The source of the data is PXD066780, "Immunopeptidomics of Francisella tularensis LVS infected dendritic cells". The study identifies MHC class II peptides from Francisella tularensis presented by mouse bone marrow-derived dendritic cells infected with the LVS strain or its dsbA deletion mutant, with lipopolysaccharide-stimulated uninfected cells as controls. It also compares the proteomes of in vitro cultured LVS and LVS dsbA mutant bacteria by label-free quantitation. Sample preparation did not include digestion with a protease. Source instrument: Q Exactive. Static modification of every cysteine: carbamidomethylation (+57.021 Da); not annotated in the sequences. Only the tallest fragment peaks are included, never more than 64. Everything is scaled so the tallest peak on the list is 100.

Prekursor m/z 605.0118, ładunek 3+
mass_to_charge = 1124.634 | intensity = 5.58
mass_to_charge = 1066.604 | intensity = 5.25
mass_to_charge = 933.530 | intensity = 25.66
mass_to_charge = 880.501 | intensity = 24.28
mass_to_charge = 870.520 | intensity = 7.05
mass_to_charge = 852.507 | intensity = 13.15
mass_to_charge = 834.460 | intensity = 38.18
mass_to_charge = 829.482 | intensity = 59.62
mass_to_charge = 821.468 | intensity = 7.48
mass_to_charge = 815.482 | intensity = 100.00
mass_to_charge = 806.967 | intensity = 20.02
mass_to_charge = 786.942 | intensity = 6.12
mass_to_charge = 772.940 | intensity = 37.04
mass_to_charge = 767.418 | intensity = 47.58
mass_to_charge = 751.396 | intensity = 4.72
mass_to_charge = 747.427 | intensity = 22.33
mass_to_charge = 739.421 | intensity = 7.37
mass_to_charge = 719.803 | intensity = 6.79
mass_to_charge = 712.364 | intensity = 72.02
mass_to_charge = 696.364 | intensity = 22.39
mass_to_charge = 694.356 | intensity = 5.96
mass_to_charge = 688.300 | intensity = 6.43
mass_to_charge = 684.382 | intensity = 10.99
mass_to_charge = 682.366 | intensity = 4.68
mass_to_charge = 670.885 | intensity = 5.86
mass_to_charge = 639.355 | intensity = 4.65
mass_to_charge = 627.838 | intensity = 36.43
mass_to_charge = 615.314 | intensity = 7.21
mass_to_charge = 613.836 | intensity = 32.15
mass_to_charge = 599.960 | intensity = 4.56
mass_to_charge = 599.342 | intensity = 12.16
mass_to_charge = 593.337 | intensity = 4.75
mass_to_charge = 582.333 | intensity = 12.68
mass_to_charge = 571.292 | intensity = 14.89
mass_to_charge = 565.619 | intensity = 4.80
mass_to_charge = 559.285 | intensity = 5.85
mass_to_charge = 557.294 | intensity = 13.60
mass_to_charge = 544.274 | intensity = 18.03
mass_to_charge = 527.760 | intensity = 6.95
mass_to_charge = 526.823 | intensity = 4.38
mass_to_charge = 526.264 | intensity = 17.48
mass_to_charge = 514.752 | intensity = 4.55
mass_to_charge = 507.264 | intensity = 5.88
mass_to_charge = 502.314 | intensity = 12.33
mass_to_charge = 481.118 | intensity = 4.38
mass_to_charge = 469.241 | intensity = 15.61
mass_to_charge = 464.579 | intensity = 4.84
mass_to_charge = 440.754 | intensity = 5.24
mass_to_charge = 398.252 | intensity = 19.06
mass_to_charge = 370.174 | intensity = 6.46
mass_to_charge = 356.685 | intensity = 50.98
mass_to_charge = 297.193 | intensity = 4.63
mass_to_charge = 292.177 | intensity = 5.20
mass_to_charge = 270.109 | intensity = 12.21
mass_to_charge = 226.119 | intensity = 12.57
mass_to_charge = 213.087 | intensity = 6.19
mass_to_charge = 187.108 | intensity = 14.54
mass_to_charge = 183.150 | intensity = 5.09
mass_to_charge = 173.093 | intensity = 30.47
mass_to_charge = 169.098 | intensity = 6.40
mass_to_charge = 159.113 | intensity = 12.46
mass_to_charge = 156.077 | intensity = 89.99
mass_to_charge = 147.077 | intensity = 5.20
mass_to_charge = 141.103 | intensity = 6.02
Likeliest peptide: RLQPSGQLVSPRPAGLH
Estimated probability: 99%
Modifications: none; Chemical formula: C79H133N27O22; Calculated monoisotopic mass: 1812.0118 Da; Matched intensity: 40%; Bond coverage: 9 of 16; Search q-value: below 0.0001; Protein match: Matrix metalloproteinase-25 (Mmp25, Q3U435); Protein positions: 395-411
Identified fragments:
mass_to_charge = 1124.634 | intensity = 5.58 | ann = ?
mass_to_charge = 1066.604 | intensity = 5.25 | ann = b10
mass_to_charge = 933.530 | intensity = 25.66 | ann = y9
mass_to_charge = 880.501 | intensity = 24.28 | ann = b8
mass_to_charge = 870.520 | intensity = 7.05 | ann = ?
mass_to_charge = 852.507 | intensity = 13.15 | ann = a8
mass_to_charge = 834.460 | intensity = 38.18 | ann = y8
mass_to_charge = 829.482 | intensity = 59.62 | ann = b16 2+
mass_to_charge = 821.468 | intensity = 7.48 | ann = ?
mass_to_charge = 815.482 | intensity = 100.00 | ann = ?
mass_to_charge = 806.967 | intensity = 20.02 | ann = ?
mass_to_charge = 786.942 | intensity = 6.12 | ann = ?
mass_to_charge = 772.940 | intensity = 37.04 | ann = b15 2+
mass_to_charge = 767.418 | intensity = 47.58 | ann = b7
mass_to_charge = 751.396 | intensity = 4.72 | ann = ?
mass_to_charge = 747.427 | intensity = 22.33 | ann = y7
mass_to_charge = 739.421 | intensity = 7.37 | ann = a7
mass_to_charge = 719.803 | intensity = 6.79 | ann = ?
mass_to_charge = 712.364 | intensity = 72.02 | ann = ?
mass_to_charge = 696.364 | intensity = 22.39 | ann = ?
mass_to_charge = 694.356 | intensity = 5.96 | ann = ?
mass_to_charge = 688.300 | intensity = 6.43 | ann = ?
mass_to_charge = 684.382 | intensity = 10.99 | ann = ?
mass_to_charge = 682.366 | intensity = 4.68 | ann = ?
mass_to_charge = 670.885 | intensity = 5.86 | ann = ?
mass_to_charge = 639.355 | intensity = 4.65 | ann = b6
mass_to_charge = 627.838 | intensity = 36.43 | ann = ?
mass_to_charge = 615.314 | intensity = 7.21 | ann = ?
mass_to_charge = 613.836 | intensity = 32.15 | ann = ?
mass_to_charge = 599.960 | intensity = 4.56 | ann = ?
mass_to_charge = 599.342 | intensity = 12.16 | ann = parent-NH3 3+
mass_to_charge = 593.337 | intensity = 4.75 | ann = ?
mass_to_charge = 582.333 | intensity = 12.68 | ann = b5
mass_to_charge = 571.292 | intensity = 14.89 | ann = ?
mass_to_charge = 565.619 | intensity = 4.80 | ann = ?
mass_to_charge = 559.285 | intensity = 5.85 | ann = ?
mass_to_charge = 557.294 | intensity = 13.60 | ann = ?
mass_to_charge = 544.274 | intensity = 18.03 | ann = ?
mass_to_charge = 527.760 | intensity = 6.95 | ann = ?
mass_to_charge = 526.823 | intensity = 4.38 | ann = ?
mass_to_charge = 526.264 | intensity = 17.48 | ann = ?
mass_to_charge = 514.752 | intensity = 4.55 | ann = ?
mass_to_charge = 507.264 | intensity = 5.88 | ann = ?
mass_to_charge = 502.314 | intensity = 12.33 | ann = ?
mass_to_charge = 481.118 | intensity = 4.38 | ann = ?
mass_to_charge = 469.241 | intensity = 15.61 | ann = ?
mass_to_charge = 464.579 | intensity = 4.84 | ann = ?
mass_to_charge = 440.754 | intensity = 5.24 | ann = b8 2+
mass_to_charge = 398.252 | intensity = 19.06 | ann = b3
mass_to_charge = 370.174 | intensity = 6.46 | ann = QPSG internal
mass_to_charge = 356.685 | intensity = 50.98 | ann = ?
mass_to_charge = 297.193 | intensity = 4.63 | ann = ?
mass_to_charge = 292.177 | intensity = 5.20 | ann = ?
mass_to_charge = 270.109 | intensity = 12.21 | ann = ?
mass_to_charge = 226.119 | intensity = 12.57 | ann = PAG internal
mass_to_charge = 213.087 | intensity = 6.19 | ann = ?
mass_to_charge = 187.108 | intensity = 14.54 | ann = ?
mass_to_charge = 183.150 | intensity = 5.09 | ann = ?
mass_to_charge = 173.093 | intensity = 30.47 | ann = ?
mass_to_charge = 169.098 | intensity = 6.40 | ann = ?
mass_to_charge = 159.113 | intensity = 12.46 | ann = ?
mass_to_charge = 156.077 | intensity = 89.99 | ann = y1
mass_to_charge = 147.077 | intensity = 5.20 | ann = ?
mass_to_charge = 141.103 | intensity = 6.02 | ann = ?